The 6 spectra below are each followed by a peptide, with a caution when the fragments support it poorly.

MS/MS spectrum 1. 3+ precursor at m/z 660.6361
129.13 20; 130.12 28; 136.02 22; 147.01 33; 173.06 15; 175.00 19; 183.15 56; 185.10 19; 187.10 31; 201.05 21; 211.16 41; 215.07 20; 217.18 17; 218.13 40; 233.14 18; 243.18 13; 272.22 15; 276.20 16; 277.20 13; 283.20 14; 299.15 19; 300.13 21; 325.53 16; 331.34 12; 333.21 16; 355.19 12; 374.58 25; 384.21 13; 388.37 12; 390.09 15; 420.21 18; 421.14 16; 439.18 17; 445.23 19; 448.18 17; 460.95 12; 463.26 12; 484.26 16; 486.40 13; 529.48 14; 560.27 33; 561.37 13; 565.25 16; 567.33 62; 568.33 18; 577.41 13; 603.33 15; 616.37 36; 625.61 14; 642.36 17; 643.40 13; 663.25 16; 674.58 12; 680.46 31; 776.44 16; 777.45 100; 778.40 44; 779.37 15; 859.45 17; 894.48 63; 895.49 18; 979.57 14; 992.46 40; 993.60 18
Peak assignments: 129.13 is y1-H2O, 130.12 is y1-NH3, 147.01 is y1, 218.13 is y2, 283.20 is b3-H3PO4, 333.21 is y3, 420.21 is y4, 439.18 is b4-H3PO4 or b8-H3PO4²⁺, 567.33 is y5, 568.33 is y5 iso1, 663.25 is b6-H3PO4, 680.46 is y6, 776.44 is b7-H3PO4, 777.45 is y7, 778.40 is y7 iso1, 992.46 is b9-H3PO4, 993.60 is b9-H3PO4 iso1
What it could be:
* VNS[Phospho]RGS[Phospho]LTDIPIFSDAK: likely, 80%
* VNS[Phospho]RGSLT[Phospho]DIPIFSDAK: unlikely, 15%
Same sequence; the site is what is uncertain.

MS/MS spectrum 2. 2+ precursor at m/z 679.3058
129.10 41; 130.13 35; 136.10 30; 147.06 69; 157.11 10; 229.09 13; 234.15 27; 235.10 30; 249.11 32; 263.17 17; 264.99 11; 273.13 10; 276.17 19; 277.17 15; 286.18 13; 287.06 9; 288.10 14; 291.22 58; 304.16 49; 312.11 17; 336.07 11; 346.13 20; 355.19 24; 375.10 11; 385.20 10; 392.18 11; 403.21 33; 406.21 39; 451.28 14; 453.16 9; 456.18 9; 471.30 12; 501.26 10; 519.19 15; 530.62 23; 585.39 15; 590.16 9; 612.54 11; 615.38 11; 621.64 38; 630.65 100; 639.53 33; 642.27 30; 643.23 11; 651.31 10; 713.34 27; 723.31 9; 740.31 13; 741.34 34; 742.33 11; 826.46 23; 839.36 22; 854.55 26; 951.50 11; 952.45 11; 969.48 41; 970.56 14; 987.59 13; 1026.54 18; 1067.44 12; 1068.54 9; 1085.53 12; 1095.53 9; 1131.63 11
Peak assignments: 129.10 is a1, 147.06 is y1, 234.15 is y2, 273.13 is y3-H2O, 286.18 is b2, 291.22 is y3, 355.19 is b3-H3PO4, 403.21 is y8²⁺, 406.21 is y4, 453.16 is b3, 456.18 is b4-H3PO4, 501.26 is y5-H2O, 519.19 is y5, 585.39 is b5-H3PO4, 630.65 is precursor-H3PO4²⁺, 642.27 is b6-H3PO4, 643.23 is b6-H3PO4 iso1, 723.31 is b6-NH3, 740.31 is b6, 741.34 is b7-H3PO4, 742.33 is b7-H3PO4 iso1, 839.36 is b7, 952.45 is b8, 969.48 is b9-H3PO4, 970.56 is b9-H3PO4 iso1, 1026.54 is b10-H3PO4, 1067.44 is b9, 1068.54 is b9 iso1
What it could be:
* RES[Phospho]TEGVLDGSK: probable, 90%
* REST[Phospho]EGVLDGSK: unlikely, 10%
Same sequence; the site is what is uncertain.

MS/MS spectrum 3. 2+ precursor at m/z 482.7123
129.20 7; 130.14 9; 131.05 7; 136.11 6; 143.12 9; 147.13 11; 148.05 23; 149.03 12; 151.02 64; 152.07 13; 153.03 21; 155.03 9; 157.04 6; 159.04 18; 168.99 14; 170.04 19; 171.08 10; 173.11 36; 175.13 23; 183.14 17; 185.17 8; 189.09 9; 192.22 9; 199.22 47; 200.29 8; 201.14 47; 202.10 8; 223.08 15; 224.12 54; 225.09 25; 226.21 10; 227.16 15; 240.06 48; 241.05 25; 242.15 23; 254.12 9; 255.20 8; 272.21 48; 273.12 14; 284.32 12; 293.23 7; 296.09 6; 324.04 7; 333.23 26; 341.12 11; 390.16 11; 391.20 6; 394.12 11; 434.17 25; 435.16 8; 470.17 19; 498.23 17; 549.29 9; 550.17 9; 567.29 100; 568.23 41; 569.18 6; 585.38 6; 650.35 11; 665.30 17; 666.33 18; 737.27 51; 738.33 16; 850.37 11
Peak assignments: 157.04 is y1-H2O, 173.11 is a2, 175.13 is y1, 183.14 is b2-H2O, 201.14 is b2, 272.21 is y2 or a3, 333.23 is y5²⁺, 470.17 is y4-H3PO4, 567.29 is y5-H3PO4, 568.23 is y4, 569.18 is y4 iso1, 665.30 is y5, 666.33 is y6-H3PO4
What it could be:
* EAVPES[Phospho]PR: confident, 99%

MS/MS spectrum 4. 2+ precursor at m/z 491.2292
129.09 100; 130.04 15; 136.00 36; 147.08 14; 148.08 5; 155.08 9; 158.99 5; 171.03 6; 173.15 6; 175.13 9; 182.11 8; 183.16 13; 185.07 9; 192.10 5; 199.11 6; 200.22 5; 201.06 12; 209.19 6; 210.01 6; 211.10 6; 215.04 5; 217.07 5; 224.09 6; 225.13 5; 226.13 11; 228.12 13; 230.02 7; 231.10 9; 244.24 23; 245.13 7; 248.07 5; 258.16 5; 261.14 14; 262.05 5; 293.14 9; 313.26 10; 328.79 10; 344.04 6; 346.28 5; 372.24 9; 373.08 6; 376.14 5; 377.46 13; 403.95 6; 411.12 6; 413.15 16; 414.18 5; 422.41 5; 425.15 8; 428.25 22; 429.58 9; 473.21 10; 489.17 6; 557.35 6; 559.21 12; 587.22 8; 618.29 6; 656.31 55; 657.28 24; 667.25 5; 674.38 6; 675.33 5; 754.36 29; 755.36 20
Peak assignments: 129.09 is y1-H2O, 147.08 is y1, 211.10 is b2-NH3, 226.13 is y2-H2O, 228.12 is b2, 244.24 is y2, 313.26 is y3-H3PO4, 411.12 is y3, 428.25 is y4-H3PO4, 559.21 is y5-H3PO4, 656.31 is y6-H3PO4, 657.28 is y5, 754.36 is y6
What it could be:
* KVPMDS[Phospho]PK: confident, 99%

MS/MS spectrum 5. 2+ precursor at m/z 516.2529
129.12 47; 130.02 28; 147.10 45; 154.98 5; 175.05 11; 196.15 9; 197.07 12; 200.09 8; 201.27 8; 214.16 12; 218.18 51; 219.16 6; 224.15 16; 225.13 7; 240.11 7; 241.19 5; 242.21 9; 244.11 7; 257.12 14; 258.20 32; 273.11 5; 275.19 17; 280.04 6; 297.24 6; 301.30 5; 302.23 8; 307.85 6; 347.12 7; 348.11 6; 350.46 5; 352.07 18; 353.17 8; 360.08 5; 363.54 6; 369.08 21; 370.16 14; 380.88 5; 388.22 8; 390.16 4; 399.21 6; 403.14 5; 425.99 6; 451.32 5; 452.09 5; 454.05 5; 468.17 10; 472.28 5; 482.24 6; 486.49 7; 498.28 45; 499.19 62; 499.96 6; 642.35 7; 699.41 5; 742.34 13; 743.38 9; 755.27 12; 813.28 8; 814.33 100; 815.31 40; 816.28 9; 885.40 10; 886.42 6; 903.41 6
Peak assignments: 129.12 is y1-H2O, 147.10 is y1, 200.09 is y2-H2O, 218.18 is y2, 297.24 is b3-H3PO4, 369.08 is y7²⁺, 482.24 is b5-H3PO4, 814.33 is b7, 815.31 is b7 iso1, 885.40 is b8, 903.41 is y8
What it could be:
* KS[Phospho]VGQAYAK: probable, 90%
* KSVGQAY[Phospho]AK: unlikely, 10%
Same sequence; the site is what is uncertain.

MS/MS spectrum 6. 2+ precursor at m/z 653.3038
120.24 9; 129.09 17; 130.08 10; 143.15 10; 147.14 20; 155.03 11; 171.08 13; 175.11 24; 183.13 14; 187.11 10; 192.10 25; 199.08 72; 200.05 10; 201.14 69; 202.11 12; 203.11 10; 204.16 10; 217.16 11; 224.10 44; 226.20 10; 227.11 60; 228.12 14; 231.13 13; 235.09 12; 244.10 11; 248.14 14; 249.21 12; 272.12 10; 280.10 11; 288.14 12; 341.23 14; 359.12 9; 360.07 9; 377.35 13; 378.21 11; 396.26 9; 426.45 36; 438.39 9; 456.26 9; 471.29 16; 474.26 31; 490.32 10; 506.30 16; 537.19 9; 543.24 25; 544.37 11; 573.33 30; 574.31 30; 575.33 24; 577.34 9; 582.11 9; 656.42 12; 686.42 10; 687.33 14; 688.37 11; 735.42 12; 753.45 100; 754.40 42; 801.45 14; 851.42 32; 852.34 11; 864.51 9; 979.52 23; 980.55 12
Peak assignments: 129.09 is y1-H2O, 147.14 is y1, 201.14 is a2, 231.13 is y2-NH3, 248.14 is y2, 377.35 is y3 or y7-H3PO4²⁺, 426.45 is y7²⁺, 456.26 is y4-H2O, 474.26 is y4, 543.24 is y5-H3PO4, 544.37 is y5-H3PO4 iso1, 656.42 is y6-H3PO4, 753.45 is y7-H3PO4, 754.40 is y6, 851.42 is y7, 852.34 is y7 iso1, 979.52 is y9-H3PO4
What it could be:
* DLPEPIS[Phospho]PETK: confident, 99%

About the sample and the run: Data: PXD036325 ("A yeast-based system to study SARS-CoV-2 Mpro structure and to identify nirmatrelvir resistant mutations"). The study's record names Saccharomyces cerevisiae and Caenorhabditis elegans. These spectra were measured on Orbitrap Fusion Lumos. Fragment tolerance: 0.5 m/z.